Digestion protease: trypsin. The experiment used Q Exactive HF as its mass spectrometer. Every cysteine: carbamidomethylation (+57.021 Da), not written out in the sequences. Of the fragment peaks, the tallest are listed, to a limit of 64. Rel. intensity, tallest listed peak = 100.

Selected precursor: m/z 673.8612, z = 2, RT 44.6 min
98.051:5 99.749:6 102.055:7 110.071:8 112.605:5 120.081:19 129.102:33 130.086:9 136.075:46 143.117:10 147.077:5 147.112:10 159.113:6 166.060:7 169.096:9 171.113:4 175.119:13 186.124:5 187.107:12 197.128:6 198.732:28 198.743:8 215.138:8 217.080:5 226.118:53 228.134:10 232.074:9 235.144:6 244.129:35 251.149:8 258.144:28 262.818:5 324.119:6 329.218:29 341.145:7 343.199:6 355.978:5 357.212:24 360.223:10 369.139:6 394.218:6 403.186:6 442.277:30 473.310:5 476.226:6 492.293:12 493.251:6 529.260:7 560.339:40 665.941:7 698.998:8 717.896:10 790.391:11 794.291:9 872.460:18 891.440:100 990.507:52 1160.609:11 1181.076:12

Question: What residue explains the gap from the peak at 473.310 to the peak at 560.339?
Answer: Measured gap 87.029 versus residue mass 87.032: a match to serine (S).

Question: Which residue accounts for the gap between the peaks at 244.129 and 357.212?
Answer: The separation is 113.083, consistent with leucine or isoleucine (L/I) at residue mass 113.084.

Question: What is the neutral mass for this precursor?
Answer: Computed: 1345.708 Da. Method: (m/z − 1.00728) × 2.

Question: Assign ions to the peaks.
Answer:
| m/z | ion |
|---|---|
| 147.11 | y1 |
| 360.22 | y3 |
| 473.31 | y4 |
| 560.34 | y5 |
| 790.39 | y7 |
| 891.44 | y8 |
| 990.51 | y9 |
| 1160.61 | y11 |
| 187.11 | b2 |
| 244.13 | b3 |
| 357.21 | b4 |
| 129.10 | y1-H2O |
| 130.09 | y1-NH3 |
| 343.20 | y3-NH3 |
| 169.10 | b2-H2O |
| 226.12 | b3-H2O |
| 159.11 | a2 |
| 329.22 | a4 |
| 143.12 | internal-GL-CO |
| 171.11 | internal-GL |
| 217.08 | internal-TD |
| 228.13 | internal-IN |
| 258.14 | internal-SGL |

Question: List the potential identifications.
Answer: VSGLVTDN(deam)SINVK
Posterior probability: 0.98
Also possible: none

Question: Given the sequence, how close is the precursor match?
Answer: With a calculated m/z of 673.8617, the error comes to -0.8 ppm.

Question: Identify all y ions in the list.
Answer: y1, y3, y4, y5, y7, y8, y9 and y11.

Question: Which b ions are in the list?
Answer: b2, b3 and b4.

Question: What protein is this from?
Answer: non-specific serine/threonine protein kinase (A0A5K4ELN3), residues 1697 to 1709; it is shared, with other genes numbering 1.